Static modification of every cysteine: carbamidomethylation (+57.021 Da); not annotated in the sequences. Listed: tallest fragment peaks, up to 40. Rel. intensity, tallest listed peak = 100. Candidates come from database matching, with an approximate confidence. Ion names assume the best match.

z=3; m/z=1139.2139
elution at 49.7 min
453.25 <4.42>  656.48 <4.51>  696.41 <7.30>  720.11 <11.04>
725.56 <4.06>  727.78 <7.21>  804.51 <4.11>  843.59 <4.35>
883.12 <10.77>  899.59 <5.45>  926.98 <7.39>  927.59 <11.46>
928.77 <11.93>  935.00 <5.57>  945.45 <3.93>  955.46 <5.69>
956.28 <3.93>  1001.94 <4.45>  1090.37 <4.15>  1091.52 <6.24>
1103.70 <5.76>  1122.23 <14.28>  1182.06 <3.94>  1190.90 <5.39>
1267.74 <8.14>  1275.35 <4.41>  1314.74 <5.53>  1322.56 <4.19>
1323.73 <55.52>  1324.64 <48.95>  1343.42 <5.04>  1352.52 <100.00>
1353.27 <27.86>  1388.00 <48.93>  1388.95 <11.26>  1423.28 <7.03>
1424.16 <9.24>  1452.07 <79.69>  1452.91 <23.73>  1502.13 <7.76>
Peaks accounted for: 656.48 is y(7); 720.11 is y(16)++; 926.98 is y(20)++; 955.46 is y(21)++ +G; 727.78 is y(24)+++ +GP(ox)T; 1275.35 is y(28)++; 1323.73 is y(29)++ +P; 883.12 is y(29)+++; 1352.52 is y(30)++ +G; 1388.00 is y(31)++ +A; 1423.28 is y(32)++ +A; 1452.07 is y(33)++ +G; 1314.74 is y(29)-H2O++; 696.41 is b(9)-NH3
Ranked matches:
- GNDGAVGAAGPP(ox)GPTGP(ox)TGPP(ox)GFP(ox)GAVGAKGEAGPQGAR | very low, 15%
- GNDGAVGAAGPP(ox)GP(ox)TGPTGPP(ox)GFP(ox)GAVGAKGEAGPQGAR | very low, 10%
- GNDGAVGAAGP(ox)P(ox)GPTGPTGPP(ox)GFP(ox)GAVGAKGEAGPQGAR | very low, 5%
- anything else | moderate, 70%

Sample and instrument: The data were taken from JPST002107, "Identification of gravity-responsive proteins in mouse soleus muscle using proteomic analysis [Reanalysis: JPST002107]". Derived from Mus musculus. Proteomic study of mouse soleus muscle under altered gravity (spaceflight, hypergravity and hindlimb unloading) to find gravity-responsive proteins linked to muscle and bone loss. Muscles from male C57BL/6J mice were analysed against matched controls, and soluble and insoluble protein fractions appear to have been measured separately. The proteins had been digested by trypsin. These spectra were measured on LTQ Orbitrap Elite. Low-resolution MS/MS; allow 0.5 m/z on fragment masses.